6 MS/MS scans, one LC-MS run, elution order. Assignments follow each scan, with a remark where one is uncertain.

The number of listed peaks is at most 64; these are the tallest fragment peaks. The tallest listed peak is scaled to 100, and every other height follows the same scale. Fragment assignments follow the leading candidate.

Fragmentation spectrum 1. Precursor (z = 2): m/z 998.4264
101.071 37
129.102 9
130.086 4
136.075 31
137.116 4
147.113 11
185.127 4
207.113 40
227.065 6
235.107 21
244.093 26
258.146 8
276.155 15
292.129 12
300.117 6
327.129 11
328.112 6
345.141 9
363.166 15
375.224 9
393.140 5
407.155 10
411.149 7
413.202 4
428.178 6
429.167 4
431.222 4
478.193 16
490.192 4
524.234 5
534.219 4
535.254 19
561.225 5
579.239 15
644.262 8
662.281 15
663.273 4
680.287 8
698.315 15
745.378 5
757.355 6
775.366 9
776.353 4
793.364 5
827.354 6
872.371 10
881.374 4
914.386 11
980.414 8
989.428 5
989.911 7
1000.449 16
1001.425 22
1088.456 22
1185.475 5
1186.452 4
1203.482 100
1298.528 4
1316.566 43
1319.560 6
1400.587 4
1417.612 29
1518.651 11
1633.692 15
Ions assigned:
147.113 → y1
276.155 → y2
375.224 → y3
535.254 → y4
698.315 → y5
827.354 → y6
914.386 → y7
1001.425 → y8
1088.456 → y9
1203.482 → y10
1316.566 → y11
1417.612 → y12
1518.651 → y13
1633.692 → y14
881.374 → y15²⁺
235.107 → b2
363.166 → b3
478.193 → b4
579.239 → b5
680.287 → b6
793.364 → b7
1298.528 → b12
129.102 → y1-H2O
130.086 → y1-NH3
258.146 → y2-H2O
1185.475 → y10-H2O
1186.452 → y10-NH3
1400.587 → y12-NH3
872.371 → y15-H2O²⁺
561.225 → b5-H2O
662.281 → b6-H2O
775.366 → b7-H2O
207.113 → a2
989.428 → precursor-H2O²⁺
989.911 → precursor-NH3²⁺
244.093 → int. QD
292.129 → int. YQ
327.129 → int. QDT-H2O
345.141 → int. QDT
407.155 → int. YQD
101.071 → imm. Q
136.075 → imm. Y
Candidate: AYQDTTLN[Deamidated]SSSEYC[Carbamidomethyl]VEK 99%

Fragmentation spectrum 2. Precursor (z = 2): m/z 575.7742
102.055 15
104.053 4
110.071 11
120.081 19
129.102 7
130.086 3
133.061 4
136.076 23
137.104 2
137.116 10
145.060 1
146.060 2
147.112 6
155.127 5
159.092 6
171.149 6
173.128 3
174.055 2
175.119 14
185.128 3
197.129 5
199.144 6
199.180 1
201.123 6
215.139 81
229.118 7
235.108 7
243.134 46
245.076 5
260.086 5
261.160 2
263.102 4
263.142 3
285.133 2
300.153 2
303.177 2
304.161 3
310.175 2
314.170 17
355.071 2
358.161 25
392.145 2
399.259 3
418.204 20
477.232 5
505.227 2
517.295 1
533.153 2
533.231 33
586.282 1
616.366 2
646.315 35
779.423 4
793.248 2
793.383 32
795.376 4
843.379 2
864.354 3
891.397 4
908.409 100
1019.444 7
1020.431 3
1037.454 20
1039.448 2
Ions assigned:
175.119 → y1
304.161 → y2
418.204 → y3
533.231 → y4
646.315 → y5
793.383 → y6
908.409 → y7
1037.454 → y8
243.134 → b2
358.161 → b3
505.227 → b4
1019.444 → y8-H2O
1020.431 → y8-NH3
215.139 → a2
477.232 → a4
201.123 → int. LD-CO
229.118 → int. LD
235.108 → int. DF-CO
245.076 → int. ED
261.160 → int. FL
263.102 → int. DF
392.145 → int. EDF
102.055 → imm. E
120.081 → imm. F
Candidate: LEDFLDNER 80%; else LEDFLDNQ[Deamidated]R 5%

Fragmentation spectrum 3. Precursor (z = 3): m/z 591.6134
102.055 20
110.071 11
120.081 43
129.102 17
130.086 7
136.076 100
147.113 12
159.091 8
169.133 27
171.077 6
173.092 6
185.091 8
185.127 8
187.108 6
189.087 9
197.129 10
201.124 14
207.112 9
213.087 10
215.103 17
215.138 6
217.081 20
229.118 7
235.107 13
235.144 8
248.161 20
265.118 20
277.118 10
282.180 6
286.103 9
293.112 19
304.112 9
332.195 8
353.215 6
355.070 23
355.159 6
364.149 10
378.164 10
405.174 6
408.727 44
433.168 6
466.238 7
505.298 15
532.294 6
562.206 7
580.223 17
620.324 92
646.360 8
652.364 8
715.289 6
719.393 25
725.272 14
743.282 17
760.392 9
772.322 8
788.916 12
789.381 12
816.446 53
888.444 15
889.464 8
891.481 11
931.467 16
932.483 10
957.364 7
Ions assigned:
147.113 → y1
248.161 → y2
505.298 → y5
620.324 → y6
719.393 → y7
816.446 → y8
408.727 → y8²⁺
931.467 → y9
466.238 → y9²⁺
217.081 → b2
304.112 → b3
580.223 → b5
743.282 → b6
129.102 → y1-H2O
130.086 → y1-NH3
286.103 → b3-H2O
433.168 → b4-H2O
562.206 → b5-H2O
725.272 → b6-H2O
189.087 → a2
715.289 → a6
169.133 → int. PV-CO
185.091 → int. DP-CO
187.108 → int. VD-CO
197.129 → int. PV
201.124 → int. TV
207.112 → int. SF-CO
213.087 → int. DP
215.103 → int. VD
235.107 → int. SF
265.118 → int. EY-CO
277.118 → int. FE
293.112 → int. EY
364.149 → int. SFE
378.164 → int. YVD
102.055 → imm. E
120.081 → imm. F
136.076 → imm. Y
Candidate: TDSFEYVDPVDGTVTK 99%

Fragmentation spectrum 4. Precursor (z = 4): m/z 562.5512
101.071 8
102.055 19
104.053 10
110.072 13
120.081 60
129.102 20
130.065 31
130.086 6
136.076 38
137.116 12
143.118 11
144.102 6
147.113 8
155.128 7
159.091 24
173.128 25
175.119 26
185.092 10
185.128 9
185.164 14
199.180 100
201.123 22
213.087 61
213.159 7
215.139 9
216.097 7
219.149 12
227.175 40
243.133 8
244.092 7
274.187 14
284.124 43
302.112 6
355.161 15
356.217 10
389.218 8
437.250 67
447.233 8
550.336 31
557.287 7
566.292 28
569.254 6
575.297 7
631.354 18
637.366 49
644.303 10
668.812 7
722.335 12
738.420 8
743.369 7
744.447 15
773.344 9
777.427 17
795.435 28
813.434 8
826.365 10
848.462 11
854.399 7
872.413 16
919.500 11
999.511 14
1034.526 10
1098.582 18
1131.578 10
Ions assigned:
175.119 → y1
274.187 → y2
437.250 → y3
550.336 → y4
637.366 → y5
738.420 → y6
795.435 → y7
575.297 → y11²⁺
227.175 → b2
356.217 → b3
813.434 → b7
999.511 → b8
1098.582 → b9
777.427 → y7-H2O
389.218 → y7-H2O²⁺
848.462 → y8-H2O
919.500 → y9-H2O
1034.526 → y10-H2O
1131.578 → y11-H2O
566.292 → y11-H2O²⁺
199.180 → a2
173.128 → int. SL-CO
185.092 → int. PD-CO
201.123 → int. SL
213.087 → int. PD
215.139 → int. IE-CO
243.133 → int. IE
284.124 → int. PDA
302.112 → int. DW
355.161 → int. PDAA
102.055 → imm. E
136.076 → imm. Y
159.091 → imm. W
Candidate: LIEVDKDWVPDAAGTSLYVR 99%

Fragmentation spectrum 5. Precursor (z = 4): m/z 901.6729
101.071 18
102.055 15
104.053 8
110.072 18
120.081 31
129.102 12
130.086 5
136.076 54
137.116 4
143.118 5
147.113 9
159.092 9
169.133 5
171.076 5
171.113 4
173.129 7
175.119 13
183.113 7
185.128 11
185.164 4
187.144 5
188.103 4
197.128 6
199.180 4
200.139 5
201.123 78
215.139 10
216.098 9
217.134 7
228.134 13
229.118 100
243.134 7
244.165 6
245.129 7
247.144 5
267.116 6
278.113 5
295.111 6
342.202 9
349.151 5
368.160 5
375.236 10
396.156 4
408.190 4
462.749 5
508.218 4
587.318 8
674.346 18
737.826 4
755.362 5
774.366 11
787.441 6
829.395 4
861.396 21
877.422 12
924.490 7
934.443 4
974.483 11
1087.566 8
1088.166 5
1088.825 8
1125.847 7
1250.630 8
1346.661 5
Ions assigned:
175.119 → y1
375.236 → y3
587.318 → y5
674.346 → y6
924.490 → y8
462.749 → y8²⁺
1346.661 → y11
755.362 → y12²⁺
877.422 → y14²⁺
934.443 → y15²⁺
1088.166 → y28³⁺
1125.847 → y29³⁺
229.118 → b2
342.202 → b3
737.826 → b14²⁺
201.123 → a2
188.103 → int. SQ-CO
215.139 → int. EL-CO
216.098 → int. SQ
217.134 → int. PF-CO
243.134 → int. EL
245.129 → int. PF
267.116 → int. YM-CO
278.113 → int. YN
295.111 → int. YM
408.190 → int. PFY
101.071 → imm. Q
102.055 → imm. E
104.053 → imm. M
110.072 → imm. H
120.081 → imm. F
136.076 → imm. Y
Candidate: VELSSSSQHGPSYDVYNPFYMYQHISPDLSR 90%

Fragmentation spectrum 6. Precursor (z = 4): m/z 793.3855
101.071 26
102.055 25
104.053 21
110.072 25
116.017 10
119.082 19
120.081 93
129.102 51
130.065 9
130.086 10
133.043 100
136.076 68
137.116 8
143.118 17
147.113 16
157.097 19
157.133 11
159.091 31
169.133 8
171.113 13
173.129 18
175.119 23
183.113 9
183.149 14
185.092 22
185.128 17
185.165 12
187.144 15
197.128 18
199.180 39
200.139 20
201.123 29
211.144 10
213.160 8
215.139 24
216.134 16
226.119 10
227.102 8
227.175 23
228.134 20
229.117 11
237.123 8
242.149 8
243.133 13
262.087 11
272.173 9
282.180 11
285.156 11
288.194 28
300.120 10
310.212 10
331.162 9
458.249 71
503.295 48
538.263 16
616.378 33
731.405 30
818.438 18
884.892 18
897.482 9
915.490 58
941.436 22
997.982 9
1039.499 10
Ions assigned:
175.119 → y1
503.295 → y5
616.378 → y6
731.405 → y7
818.438 → y8
915.490 → y9
458.249 → y9²⁺
538.263 → y10²⁺
216.134 → b2
331.162 → b3
884.892 → b14²⁺
941.436 → b15²⁺
997.982 → b16²⁺
897.482 → y9-H2O
1039.499 → b17-H2O²⁺
143.118 → int. LG-CO
157.097 → int. PS-CO
171.113 → int. LG
185.092 → int. PS
187.144 → int. LT-CO
197.128 → int. LT-H2O
199.180 → int. IL-CO
201.123 → int. N[Deamidated]L-CO
215.139 → int. LT
227.175 → int. IL
229.117 → int. N[Deamidated]L
262.087 → int. TC[Carbamidomethyl]
300.120 → int. PSN[Deamidated]
102.055 → imm. E
104.053 → imm. M
110.072 → imm. H
120.081 → imm. F
133.043 → imm. C(cam)
136.076 → imm. Y
159.091 → imm. W
Candidate: SKDYEFMWNPHLGYILTC[Carbamidomethyl]PSN[Deamidated]LGTGLR 90%

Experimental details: The sample is from Homo sapiens. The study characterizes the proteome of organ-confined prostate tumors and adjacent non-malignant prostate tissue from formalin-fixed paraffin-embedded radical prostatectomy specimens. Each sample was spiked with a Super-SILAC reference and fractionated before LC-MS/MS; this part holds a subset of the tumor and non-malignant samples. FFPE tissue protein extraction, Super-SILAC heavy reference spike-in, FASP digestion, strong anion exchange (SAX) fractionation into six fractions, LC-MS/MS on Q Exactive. Sample details: material: prostate tissue (FFPE radical prostatectomy); extract: whole cell protein extract, SAX fractionated; method: Super-SILAC spike-in reference, Q Exactive. Enzyme: trypsin. The data were collected using HCD fragmentation.